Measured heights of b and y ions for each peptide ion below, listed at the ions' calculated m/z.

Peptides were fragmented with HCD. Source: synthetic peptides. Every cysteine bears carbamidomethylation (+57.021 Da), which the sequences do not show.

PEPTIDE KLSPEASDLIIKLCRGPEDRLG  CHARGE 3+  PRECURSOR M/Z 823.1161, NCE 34
189.123	4	y(2)
242.186	24	b(2)
329.218	23	b(3)
345.224	44	y(3)
460.251	16	y(4)
586.796	4	y(10)(2+)
650.843	4	y(11)(2+)
686.347	6	y(6)
707.385	15	y(12)(2+)
743.368	12	y(7)
763.927	12	y(13)(2+)
820.469	59	y(14)(2+)
877.983	9	y(15)(2+)
921.499	23	y(16)(2+)
941.494	4	b(9)
957.017	44	y(17)(2+)
1021.539	25	y(18)(2+)
1054.578	4	b(10)
1062.062	9	b(19)(2+)
1070.065	100	y(19)(2+)
1113.581	77	y(20)(2+)
1170.123	26	y(21)(2+)

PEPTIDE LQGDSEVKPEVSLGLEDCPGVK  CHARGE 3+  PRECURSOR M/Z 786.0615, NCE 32
147.113	10	y(1)
152.105	1	y(3)(2+)
242.150	82	b(2)
246.181	5	y(2)
299.171	11	b(3)
303.203	5	y(3)
400.255	74	y(4)
414.198	11	b(4)
459.223	4	y(8)(2+)
487.734	1	y(9)(2+)
501.230	2	b(5)
542.269	8	b(10)(2+)
544.276	3	y(10)(2+)
560.286	53	y(5)
591.804	1	b(11)(2+)
630.273	6	b(6)
635.320	3	b(12)(2+)
675.313	34	y(6)
720.372	2	b(14)(2+)
729.341	9	b(7)
750.374	10	y(14)(2+)
776.914	1	b(15)(2+)
804.356	52	y(7)
814.422	23	y(15)(2+)
841.436	1	b(16)(2+)
857.436	4	b(8)
863.956	5	y(16)(2+)
917.440	24	y(8)
928.477	2	y(17)(2+)
971.993	12	y(18)(2+)
974.461	100	y(9)
1029.507	7	y(19)(2+)
1058.017	48	y(20)(2+)
1083.532	3	b(10)
1087.545	19	y(10)
1105.536	1	b(21)(2+)
1122.047	3	y(21)(2+)
1174.577	30	y(11)
1182.600	2	b(11)
1269.632	5	b(12)
1273.646	8	y(12)
1382.716	1	b(13)
1402.688	4	y(13)
1439.738	3	b(14)
1499.741	53	y(14)
1627.836	5	y(15)

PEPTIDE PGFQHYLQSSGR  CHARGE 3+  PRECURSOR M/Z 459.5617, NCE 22
136.073	38	imm. Y
155.081	15	b(2)
175.119	22	y(1)
232.140	5	y(2)
267.635	9	y(5)(2+)
284.137	21	b(5)(2+)
302.150	4	b(3)
319.172	11	y(3)
324.177	7	y(6)(2+)
365.669	72	b(6)(2+)
405.709	16	y(7)(2+)
406.204	61	y(4)
422.211	56	b(7)(2+)
430.208	10	b(4)
474.238	16	y(8)(2+)
486.240	37	b(8)(2+)
529.756	11	b(9)(2+)
534.263	89	y(5)
538.268	9	y(9)(2+)
567.267	51	b(5)
611.802	30	y(10)(2+)
640.313	100	y(11)(2+)
647.347	47	y(6)
730.331	17	b(6)
810.410	12	y(7)
843.415	10	b(7)

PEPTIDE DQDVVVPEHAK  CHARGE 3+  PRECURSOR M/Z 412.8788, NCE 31
147.113	6	y(1)
218.150	3	y(2)
244.093	21	b(2)
291.156	31	y(5)(2+)
340.690	3	y(6)(2+)
355.209	29	y(3)
359.120	47	b(3)
458.188	36	b(4)
484.251	9	y(4)
557.257	7	b(5)
581.304	100	y(5)
680.373	13	y(6)
779.441	7	y(7)

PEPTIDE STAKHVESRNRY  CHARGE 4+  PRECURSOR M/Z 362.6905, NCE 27
189.087	6	b(2)
348.183	28	y(5)(2+)
354.181	26	y(8)(3+)
396.879	12	y(9)(3+)
412.704	14	y(6)(2+)
420.558	44	y(10)(3+)
454.241	46	y(11)(3+)
462.238	44	y(7)(2+)
530.768	100	y(8)(2+)
594.815	28	y(9)(2+)
630.334	5	y(10)(2+)

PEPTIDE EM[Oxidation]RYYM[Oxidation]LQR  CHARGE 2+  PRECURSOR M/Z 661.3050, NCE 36
175.119	100	y(1)
303.178	15	y(2)
416.262	20	y(3)
523.266	5	y(7)(2+)
563.297	5	y(4)
596.784	6	y(8)(2+)
726.360	15	y(5)
889.424	14	y(6)

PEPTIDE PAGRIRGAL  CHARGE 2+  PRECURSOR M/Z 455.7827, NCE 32
132.102	52	y(1)
169.097	88	b(2)
203.139	11	y(2)
226.119	14	b(3)
326.206	100	b(6)(2+)
343.227	10	y(6)(2+)
354.717	43	b(7)(2+)
371.738	27	y(7)(2+)
382.220	63	b(4)
390.235	64	b(8)(2+)
407.256	37	y(8)(2+)
416.262	25	y(4)
529.346	59	y(5)
685.447	8	y(6)
742.468	16	y(7)
813.505	17	y(8)

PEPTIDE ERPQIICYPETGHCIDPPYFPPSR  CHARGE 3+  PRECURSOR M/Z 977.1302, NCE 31
175.119	5	y(1)
286.151	7	b(2)
456.257	18	y(4)
480.751	8	y(8)(2+)
603.325	4	y(5)
624.346	3	b(5)
737.430	2	b(6)
743.351	3	y(12)(2+)
766.388	3	y(6)
791.378	9	b(13)(2+)
863.441	6	y(7)
871.393	10	b(14)(2+)
897.461	6	b(7)
935.433	2	y(16)(2+)
960.494	100	y(8)
985.448	24	b(16)(2+)
1060.524	10	b(8)
1075.521	5	y(9)
1188.605	3	y(10)
1286.620	7	b(10)
1348.635	5	y(11)
1400.670	3	y(23)(2+)
1444.689	13	b(12)
1969.890	3	b(16)

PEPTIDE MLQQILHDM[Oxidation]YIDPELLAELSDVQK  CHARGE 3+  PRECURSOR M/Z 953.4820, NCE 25
147.113	16	y(1)
245.132	4	b(2)
275.171	11	y(2)
373.190	3	b(3)
374.240	5	y(3)
489.267	36	y(4)
563.773	17	b(9)(2+)
576.299	49	y(5)
614.333	3	b(5)
645.305	39	b(10)(2+)
671.367	85	y(12)(2+)
689.383	36	y(6)
701.846	6	b(11)(2+)
728.880	11	y(13)(2+)
759.360	63	b(12)(2+)
818.425	51	y(7)
872.408	49	b(14)(2+)
889.463	100	y(8)
928.950	51	b(15)(2+)
985.492	30	b(16)(2+)
1002.547	61	y(9)
1021.010	21	b(17)(2+)
1085.532	12	b(18)(2+)
1115.631	20	y(10)
1126.538	18	b(9)
1243.628	4	y(21)(2+)
1244.673	10	y(11)
1289.602	26	b(10)
1307.657	4	y(22)(2+)
1341.726	55	y(12)
1402.686	53	b(11)
1456.753	40	y(13)
1517.713	82	b(12)
1743.808	6	b(14)